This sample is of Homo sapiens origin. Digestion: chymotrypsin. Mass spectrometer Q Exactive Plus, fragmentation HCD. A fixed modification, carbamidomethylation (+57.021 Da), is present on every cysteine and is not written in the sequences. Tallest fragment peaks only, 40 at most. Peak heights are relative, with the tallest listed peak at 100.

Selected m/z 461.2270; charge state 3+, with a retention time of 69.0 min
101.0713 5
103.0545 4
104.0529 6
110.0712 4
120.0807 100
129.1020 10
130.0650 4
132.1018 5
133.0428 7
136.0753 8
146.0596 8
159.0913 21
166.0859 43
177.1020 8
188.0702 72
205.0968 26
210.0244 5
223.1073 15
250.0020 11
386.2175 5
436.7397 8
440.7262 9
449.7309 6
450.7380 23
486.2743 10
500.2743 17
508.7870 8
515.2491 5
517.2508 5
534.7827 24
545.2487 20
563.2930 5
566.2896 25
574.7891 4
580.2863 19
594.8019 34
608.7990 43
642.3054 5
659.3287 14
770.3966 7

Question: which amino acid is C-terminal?
Residue: phenylalanine (F).

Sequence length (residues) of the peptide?
Length: 11 residues.

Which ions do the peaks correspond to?
b2-NH3++ (120.0807) | b10++ (608.7990) | y1 (166.0859) | y2-H2O (205.0968) | b7++ (450.7380) | internal-REVC (545.2487) | b9++ (580.2863) | b8++ (500.2743) | y2 (223.1073) | b3-H2O++ (177.1020) | immonium C(cam) (133.0428) | immonium M (104.0529) | b6++ (386.2175)

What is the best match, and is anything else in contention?
VRDMIREVCGF (0.99)

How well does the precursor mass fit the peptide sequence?
The error is -3.7 ppm, given a calculated m/z of 461.2287.